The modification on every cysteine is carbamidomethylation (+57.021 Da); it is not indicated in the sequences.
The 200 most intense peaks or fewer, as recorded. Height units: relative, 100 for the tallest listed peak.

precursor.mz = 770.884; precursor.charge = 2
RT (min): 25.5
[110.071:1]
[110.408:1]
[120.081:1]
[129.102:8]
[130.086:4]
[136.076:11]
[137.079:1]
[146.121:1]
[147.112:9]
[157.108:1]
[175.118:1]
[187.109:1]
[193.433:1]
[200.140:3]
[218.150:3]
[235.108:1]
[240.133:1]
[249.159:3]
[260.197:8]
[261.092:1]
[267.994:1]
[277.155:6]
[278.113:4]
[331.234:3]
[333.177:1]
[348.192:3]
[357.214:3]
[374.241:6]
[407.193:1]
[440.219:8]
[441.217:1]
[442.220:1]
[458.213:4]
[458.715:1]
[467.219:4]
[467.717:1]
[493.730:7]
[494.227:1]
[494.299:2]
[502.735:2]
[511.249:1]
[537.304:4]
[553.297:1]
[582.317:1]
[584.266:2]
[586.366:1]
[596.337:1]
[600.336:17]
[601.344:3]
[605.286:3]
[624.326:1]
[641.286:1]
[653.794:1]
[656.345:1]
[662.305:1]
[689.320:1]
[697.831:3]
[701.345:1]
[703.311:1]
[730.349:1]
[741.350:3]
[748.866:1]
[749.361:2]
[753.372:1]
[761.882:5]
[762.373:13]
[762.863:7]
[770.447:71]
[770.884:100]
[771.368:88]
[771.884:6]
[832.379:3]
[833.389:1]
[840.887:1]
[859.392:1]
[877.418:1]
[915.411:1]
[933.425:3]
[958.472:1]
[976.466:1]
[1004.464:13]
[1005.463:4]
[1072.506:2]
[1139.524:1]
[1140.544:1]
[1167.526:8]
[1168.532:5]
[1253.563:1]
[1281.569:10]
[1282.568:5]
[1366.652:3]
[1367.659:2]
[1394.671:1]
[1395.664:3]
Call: RPTNTMMTAYNLK (high, 99%)
Chemical formula: C65H109N19O20S2
Theoretical neutral mass: 1539.7538 Da
Matched intensity: 50%
Bonds covered: 8 of 12
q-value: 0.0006
From protein: glutathione transferase (PSYICH_LOCUS2702, A0A9P0CK29)
Taxon: Psylliodes chrysocephalus
Measured neutral mass: 1539.753 Da
Order taken from the database: R1-N4, T5-M6
Annotation: 147.112 y1+; 260.197 y2+; 374.241 y3+; 537.304 y4+; 1072.506 y9+; 701.345 b6+; 832.379 b7+; 933.425 b8+; 467.219 b8++; 1004.464 b9+; 502.735 b9++; 1167.526 b10+; 584.266 b10++; 1281.569 b11+; 641.286 b11++; 1394.671 b12+; 697.831 b12++; 129.102 y1-H2O+; 130.086 y1-NH3+; 357.214 y3-NH3+; 1366.652 y12-H2O+; 915.411 b8-H2O+; 458.213 b8-H2O++; 493.730 b9-H2O++; 689.320 b12-NH3++; 976.466 a9+; 1139.524 a10+; 761.882 precursor-H2O++; 762.373 precursor-NH3++; 770.884 precursor++; 235.108 int(AY); 278.113 int(YN); 136.076 imm. Y; 137.079 imm. Y 13C; 458.715 b8-H2O++ 13C; 467.717 b8++ 13C; 494.227 b9-H2O++ 13C; 833.389 b7+ 13C; 1005.463 b9+ 13C; 1168.532 b10+ 13C; 1282.568 b11+ 13C; 1367.659 y12-H2O+ 13C

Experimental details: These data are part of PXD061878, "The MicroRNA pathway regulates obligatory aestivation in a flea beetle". Sample from Psylliodes chrysocephalus. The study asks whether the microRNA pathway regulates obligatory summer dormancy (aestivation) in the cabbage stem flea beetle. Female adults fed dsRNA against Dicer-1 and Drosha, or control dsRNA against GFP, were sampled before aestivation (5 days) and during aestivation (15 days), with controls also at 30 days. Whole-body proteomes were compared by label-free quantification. The sample: material: whole body, adult females (pool of 4). For digestion, trypsin was used. Spectra were recorded on Q Exactive using HCD fragmentation.